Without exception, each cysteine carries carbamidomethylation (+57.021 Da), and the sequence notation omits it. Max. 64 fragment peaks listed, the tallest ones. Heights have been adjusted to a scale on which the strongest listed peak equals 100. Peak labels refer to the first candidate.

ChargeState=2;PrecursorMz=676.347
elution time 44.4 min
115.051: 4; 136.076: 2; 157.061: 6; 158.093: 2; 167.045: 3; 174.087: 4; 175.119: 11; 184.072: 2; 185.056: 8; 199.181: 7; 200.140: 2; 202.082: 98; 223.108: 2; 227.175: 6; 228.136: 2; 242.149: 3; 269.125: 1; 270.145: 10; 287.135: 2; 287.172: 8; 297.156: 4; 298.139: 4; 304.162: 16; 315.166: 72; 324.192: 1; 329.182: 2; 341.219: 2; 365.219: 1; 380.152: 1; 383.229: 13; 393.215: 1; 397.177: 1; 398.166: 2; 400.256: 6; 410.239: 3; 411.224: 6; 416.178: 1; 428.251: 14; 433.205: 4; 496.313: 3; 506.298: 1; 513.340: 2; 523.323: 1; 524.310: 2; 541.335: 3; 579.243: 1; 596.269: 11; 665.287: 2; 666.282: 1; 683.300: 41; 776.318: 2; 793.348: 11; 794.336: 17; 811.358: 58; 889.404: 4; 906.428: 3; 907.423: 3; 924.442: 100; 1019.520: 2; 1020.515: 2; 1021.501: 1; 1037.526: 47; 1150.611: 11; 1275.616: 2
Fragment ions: 175.119 [y1], 304.162 [y2], 433.205 [y3], 596.269 [y4], 683.300 [y5], 811.358 [y6], 924.442 [y7], 1037.526 [y8], 1150.611 [y9], 202.082 [b2], 315.166 [b3], 428.251 [b4], 541.335 [b5], 158.093 [y1-NH3], 287.135 [y2-NH3], 416.178 [y3-NH3], 579.243 [y4-NH3], 665.287 [y5-H2O], 793.348 [y6-H2O], 794.336 [y6-NH3], 397.177 [y6-H2O++], 906.428 [y7-H2O], 907.423 [y7-NH3], 1019.520 [y8-H2O], 184.072 [b2-H2O], 185.056 [b2-NH3], 297.156 [b3-H2O], 298.139 [b3-NH3], 410.239 [b4-H2O], 411.224 [b4-NH3], 523.323 [b5-H2O], 524.310 [b5-NH3], 174.087 [a2], 287.172 [a3], 400.256 [a4], 513.340 [a5], 199.181 [internal-LL-CO], 200.140 [internal-NL-CO], 227.175 [internal-LL], 228.136 [internal-NL], 242.149 [internal-LQ], 329.182 [internal-LQS], 341.219 [internal-NLL], 136.076 [imm(Y)]
Peptide call: SNLLLQSYEER
Confidence in the match: near certain, 99%
PTMs: none
Elemental formula: C58H94N16O21
Explained intensity: 91%
Backbone bonds with an ion: 9 of 10
Protein match: Coiled-coil domain-containing protein 97 (CCDC97, Q96F63)
Protein positions: 221-231
Protein's organism: Homo sapiens
Precursor neutral mass: 1350.679 Da
Residues whose order the peaks leave open: S1-N2

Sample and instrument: organism=Homo sapiens. MS2 fragmentation method: HCD.